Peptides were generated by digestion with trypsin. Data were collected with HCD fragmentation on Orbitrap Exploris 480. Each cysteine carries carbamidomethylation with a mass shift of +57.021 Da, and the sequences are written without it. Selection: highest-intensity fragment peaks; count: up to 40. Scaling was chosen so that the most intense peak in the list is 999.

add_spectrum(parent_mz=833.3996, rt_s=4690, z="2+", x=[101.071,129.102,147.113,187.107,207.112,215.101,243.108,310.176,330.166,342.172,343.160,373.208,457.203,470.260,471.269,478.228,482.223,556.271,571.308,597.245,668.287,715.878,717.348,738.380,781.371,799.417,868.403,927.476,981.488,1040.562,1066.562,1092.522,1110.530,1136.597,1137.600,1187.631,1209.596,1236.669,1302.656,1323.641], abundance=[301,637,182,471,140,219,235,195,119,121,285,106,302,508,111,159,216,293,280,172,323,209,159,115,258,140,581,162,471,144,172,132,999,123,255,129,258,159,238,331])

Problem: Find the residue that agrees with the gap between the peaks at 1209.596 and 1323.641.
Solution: The residue mass of asparagine (N) is 114.043, which matches the gap of 114.045.

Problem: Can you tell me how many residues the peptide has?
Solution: It contains 15 residues.

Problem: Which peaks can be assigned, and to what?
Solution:
1110.530,y10
129.102,y1-H2O
868.403,y8
187.107,a2
981.488,y9
1323.641,y12
668.287,y6
457.203,b4
101.071,immonium Q
556.271,b5
343.160,b3
1209.596,y11
781.371,y7
243.108,int(QN)
215.101,b2
482.223,y4
310.176,y2
147.113,y1
597.245,y5
717.348,y13-H2O++
1092.522,y10-H2O
330.166,int(ELS)

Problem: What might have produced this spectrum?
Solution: DVQNVELSLADGDYK
Confidence: secure
Also possible: -

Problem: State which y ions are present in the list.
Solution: y1, y2, y4, y5, y6, y7, y8, y9, y10, y11 and y12.

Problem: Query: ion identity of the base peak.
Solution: Peak m/z 1110.530 -> y10: the last 10 residues (ELSLADGDYK), charge 1+.